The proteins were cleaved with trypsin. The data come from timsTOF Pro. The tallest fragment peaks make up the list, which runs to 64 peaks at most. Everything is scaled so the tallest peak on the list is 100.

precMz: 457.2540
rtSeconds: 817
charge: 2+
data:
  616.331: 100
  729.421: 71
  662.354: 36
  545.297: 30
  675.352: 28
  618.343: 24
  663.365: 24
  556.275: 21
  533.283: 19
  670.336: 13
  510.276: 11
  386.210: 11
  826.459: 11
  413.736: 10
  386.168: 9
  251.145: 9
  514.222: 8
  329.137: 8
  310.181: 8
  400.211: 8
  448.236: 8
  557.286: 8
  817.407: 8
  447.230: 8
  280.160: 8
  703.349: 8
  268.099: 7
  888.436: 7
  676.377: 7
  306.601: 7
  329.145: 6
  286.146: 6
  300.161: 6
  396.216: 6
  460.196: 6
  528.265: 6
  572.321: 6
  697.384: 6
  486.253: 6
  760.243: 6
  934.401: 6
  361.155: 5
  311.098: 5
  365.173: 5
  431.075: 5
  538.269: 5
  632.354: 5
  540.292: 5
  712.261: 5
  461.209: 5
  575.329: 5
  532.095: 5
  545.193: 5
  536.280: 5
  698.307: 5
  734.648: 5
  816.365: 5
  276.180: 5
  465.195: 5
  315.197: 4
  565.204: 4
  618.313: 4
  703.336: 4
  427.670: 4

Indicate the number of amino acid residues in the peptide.
8 amino acid residues.

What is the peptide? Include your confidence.
1. SPLAQELR - probable

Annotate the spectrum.
y4 545.297 | y5 616.331 | y6 729.421 | y7^2 413.736 | y5-NH3^2 300.161 | AQE internal 329.145

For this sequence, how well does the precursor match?
Using the theoretical m/z of 457.2587, one obtains an error of -10.3 ppm.

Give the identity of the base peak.
That's y5 at m/z 616.331, in other words the last 5 residues (AQELR), charge 1+.

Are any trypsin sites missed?
None were missed.

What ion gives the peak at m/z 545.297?
That peak, m/z 545.297, is y4: the last 4 residues (QELR), charge 1+.